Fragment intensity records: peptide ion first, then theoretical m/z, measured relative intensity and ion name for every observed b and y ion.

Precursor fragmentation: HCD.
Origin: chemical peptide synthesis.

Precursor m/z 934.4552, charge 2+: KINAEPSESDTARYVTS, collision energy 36
207.098	5	y2
242.186	10	b2
306.166	6	y3
356.229	10	b3
427.266	10	b4
435.222	1	b8++
556.309	32	b5
625.330	4	y5
653.362	1	b6
656.804	5	y12++
696.367	6	y6
700.344	3	b13++
721.326	3	y13++
756.844	2	y14++
781.876	2	b14++
797.415	34	y7
813.866	3	y15++
831.410	6	b15++
869.436	2	b8
870.408	5	y16++
881.934	3	b16++
912.442	5	y8
999.474	15	y9
1071.495	3	b10
1128.517	5	y10
1215.549	8	y11
1312.602	100	y12
1441.644	6	y13
1512.681	2	y14

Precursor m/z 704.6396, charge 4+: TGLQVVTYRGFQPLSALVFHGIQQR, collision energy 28
159.076	13	b2
175.119	8	y1
272.160	21	b3
369.704	8	y6++
400.219	30	b4
431.236	4	y3
443.238	10	y7++
489.281	6	y13+++
492.772	5	y8++
499.287	18	b5
544.320	4	y4
549.314	3	y9++
584.833	3	y10++
598.356	4	b6
601.342	23	y5
628.349	10	y11++
675.862	3	b12++
684.891	3	y12++
699.404	8	b7
724.388	4	b13++
733.417	27	y13++
738.401	22	y6
740.068	49	y19+++
773.090	100	y20+++
780.930	4	b14++
806.113	83	y21+++
824.446	3	b15++
848.799	53	y22+++
885.469	27	y7
886.494	18	y23+++
899.492	3	y16++
905.501	5	y24+++
984.537	13	y8
1097.621	4	y9
1255.691	4	y11

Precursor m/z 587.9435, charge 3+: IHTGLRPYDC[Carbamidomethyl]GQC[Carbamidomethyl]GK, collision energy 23
251.150	35	b2
352.198	4	b3
527.277	3	b9++
620.763	1	y10++
699.833	1	b12++
705.816	16	y12++
709.276	3	y6
756.340	100	y13++
824.870	2	y14++

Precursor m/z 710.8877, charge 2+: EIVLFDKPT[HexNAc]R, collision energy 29
175.119	8	y1
243.134	100	b2
342.202	91	b3
410.214	1	y5++
455.286	24	b4
479.246	2	y2
483.748	8	y6++
540.290	46	y7++
576.299	42	y3
589.824	60	y8++
602.355	7	b5
646.366	8	y9++
704.394	63	y4
717.382	8	b6
819.421	56	y5
845.477	1	b7
966.489	84	y6
1079.573	52	y7
1178.642	30	y8